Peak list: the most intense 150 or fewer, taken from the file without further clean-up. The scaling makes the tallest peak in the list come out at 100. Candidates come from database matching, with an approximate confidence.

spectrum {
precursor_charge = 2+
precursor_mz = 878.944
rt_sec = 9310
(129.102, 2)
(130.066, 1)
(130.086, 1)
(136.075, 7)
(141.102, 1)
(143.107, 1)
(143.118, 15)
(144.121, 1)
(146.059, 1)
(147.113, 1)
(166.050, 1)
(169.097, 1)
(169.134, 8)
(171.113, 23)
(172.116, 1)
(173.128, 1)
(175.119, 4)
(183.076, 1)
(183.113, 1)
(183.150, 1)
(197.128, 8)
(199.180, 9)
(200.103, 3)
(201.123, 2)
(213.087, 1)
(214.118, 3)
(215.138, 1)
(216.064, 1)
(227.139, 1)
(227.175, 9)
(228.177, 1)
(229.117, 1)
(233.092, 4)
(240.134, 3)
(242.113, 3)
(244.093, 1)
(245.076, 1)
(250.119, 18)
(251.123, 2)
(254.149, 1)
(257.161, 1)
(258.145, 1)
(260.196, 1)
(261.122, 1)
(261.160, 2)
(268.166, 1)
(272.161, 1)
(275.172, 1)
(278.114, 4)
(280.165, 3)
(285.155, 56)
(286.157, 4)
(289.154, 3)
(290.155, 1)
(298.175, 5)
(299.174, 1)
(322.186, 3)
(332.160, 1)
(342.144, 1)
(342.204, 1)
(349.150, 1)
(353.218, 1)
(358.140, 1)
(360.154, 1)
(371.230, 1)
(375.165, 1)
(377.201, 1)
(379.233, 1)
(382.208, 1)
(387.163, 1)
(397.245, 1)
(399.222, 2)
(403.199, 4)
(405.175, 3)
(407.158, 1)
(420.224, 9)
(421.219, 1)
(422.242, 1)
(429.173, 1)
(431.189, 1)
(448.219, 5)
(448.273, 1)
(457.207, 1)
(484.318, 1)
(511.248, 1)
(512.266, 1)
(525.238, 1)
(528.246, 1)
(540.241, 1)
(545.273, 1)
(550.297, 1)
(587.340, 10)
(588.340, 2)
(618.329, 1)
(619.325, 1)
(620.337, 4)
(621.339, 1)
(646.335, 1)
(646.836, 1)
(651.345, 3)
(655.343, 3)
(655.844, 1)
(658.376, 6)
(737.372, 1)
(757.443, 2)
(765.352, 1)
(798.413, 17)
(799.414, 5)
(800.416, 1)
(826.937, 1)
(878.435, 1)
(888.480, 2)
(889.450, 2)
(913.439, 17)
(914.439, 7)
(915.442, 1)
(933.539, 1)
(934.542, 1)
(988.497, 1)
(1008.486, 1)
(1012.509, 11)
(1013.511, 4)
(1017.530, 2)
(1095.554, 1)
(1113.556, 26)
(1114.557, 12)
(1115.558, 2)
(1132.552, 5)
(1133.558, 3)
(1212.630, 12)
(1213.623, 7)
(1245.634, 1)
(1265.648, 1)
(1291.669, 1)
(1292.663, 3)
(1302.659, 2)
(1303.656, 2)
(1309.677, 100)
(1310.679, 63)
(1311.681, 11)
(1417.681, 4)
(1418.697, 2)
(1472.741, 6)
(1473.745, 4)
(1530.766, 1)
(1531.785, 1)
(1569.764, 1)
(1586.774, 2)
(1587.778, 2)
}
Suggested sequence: AVNYPVTVDFTEVFR 0.90
Mods: none
Intensity explained: 76%
Source protein: S-adenosyl-L-methionine-dependent tRNA 4-demethylwyosine synthase (TYW1, Q08960)
Location: 136-150
Organism: Saccharomyces cerevisiae
Neutral mass: 1755.873 Da
Fragment ions:
* 1309.677 = y11
* 1310.679 = y11 M+1
* 285.155 = b3
* 1113.556 = y9
* 171.113 = b2
* 250.119 = int NY-CO
* 913.439 = y7
* 798.413 = y6
* 143.118 = a2
* 1114.557 = y9 M+1
* 1212.630 = y10
* 1012.509 = y8
* 1311.681 = y11 M+2
* 420.224 = a4
* 169.134 = int PV-CO
* 197.128 = int PV
* 914.439 = y7 M+1
* 136.075 = imm. Y
* 1472.741 = y12
* 799.414 = y6 M+1
* 448.219 = b4
* 298.175 = int PVT
* 286.157 = b3 M+1
* 175.119 = y1
* 1473.745 = y12 M+1
* 278.114 = int NY
* 1013.511 = y8 M+1
* 651.345 = y5
* 655.343 = y11++
* 214.118 = int VN
* 322.186 = y2
* 280.165 = int PVT-H2O
* 1115.558 = y9 M+2
* 1586.774 = y13
* 201.123 = int VT
* 1587.778 = y13 M+1
* 251.123 = int NY-CO M+1
* 1291.669 = y11-H2O
* 183.113 = int VT-H2O
* 257.161 = a3
* 229.117 = int EV
* 173.128 = int VT-CO
* 655.844 = y11++ M+1
* 172.116 = b2 M+1
* 646.335 = y11-H2O++
* 550.297 = y4
* 1569.764 = y13-NH3
* 261.122 = int YP
* 545.273 = b5
* 397.245 = int PVTV
* 646.836 = y11-H2O++ M+1
* 1095.554 = y9-H2O
* 375.165 = int NYP
* 915.442 = y7 M+2
* 528.246 = b5-NH3
* 800.416 = y6 M+2
* 144.121 = a2 M+1
* 431.189 = b4-NH3

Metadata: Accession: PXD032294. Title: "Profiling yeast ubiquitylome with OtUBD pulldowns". Sample origin: Saccharomyces cerevisiae. Yeast grown in YPD to mid-log phase and lysed by cryogrinding with NEM. Lysate was native or urea-denatured, then pulled down with OtUBD or control resin and eluted with glycine pH 2.5. Proteins were MMTS-alkylated, trypsin-digested and analysed by LC-MS/MS on a Q Exactive. Conditions of this sample: material: whole cell lysate, affinity pulldown eluate; medium: YPD; time: mid-exponential phase. Protease for the digest: trypsin. Run on Q Exactive.